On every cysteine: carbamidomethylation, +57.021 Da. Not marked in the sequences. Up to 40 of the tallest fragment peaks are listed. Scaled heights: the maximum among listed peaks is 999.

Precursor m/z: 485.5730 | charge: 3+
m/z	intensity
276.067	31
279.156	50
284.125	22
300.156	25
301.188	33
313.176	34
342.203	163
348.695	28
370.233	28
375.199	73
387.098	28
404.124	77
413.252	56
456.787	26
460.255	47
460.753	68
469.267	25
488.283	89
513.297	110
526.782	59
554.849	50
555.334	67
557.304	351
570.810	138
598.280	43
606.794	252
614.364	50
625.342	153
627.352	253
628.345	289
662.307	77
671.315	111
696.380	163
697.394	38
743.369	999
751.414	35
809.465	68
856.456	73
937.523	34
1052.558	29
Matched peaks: 375.199 y3; 488.283 y4; 625.342 y5; 313.176 y5(2+); 696.380 y6; 348.695 y6(2+); 809.465 y7; 937.523 y8; 469.267 y8(2+); 1052.558 y9; 526.782 y9(2+); 606.794 y10(2+); 671.315 y11(2+); 460.255 y8-H2O(2+); 460.753 y8-NH3(2+); 598.280 y10-NH3(2+); 662.307 y11-H2O(2+); 404.124 internal-CDQ
Top candidate: LECDQLAHLAER
How sure: 0.99
Molecular formula: C60H99N19O21S
Calculated mass: 1453.6984 Da
Precursor error: -0.8 ppm
Matched intensity: 33%
Bond coverage: 9 of 11
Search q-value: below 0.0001
Protein: Uncharacterized protein (MXAN_2098, Q1DAJ7)
Measured neutral mass: 1453.697 Da
Order not shown by the fragments: A10-R12

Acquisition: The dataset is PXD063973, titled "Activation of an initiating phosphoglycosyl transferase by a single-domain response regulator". Origin (species): Myxococcus xanthus DK 1622. The sample: strain: DK1622 background; material: cells. The digesting enzyme was trypsin. Spectra were acquired by HCD fragmentation; the instrument was Orbitrap Exploris 480.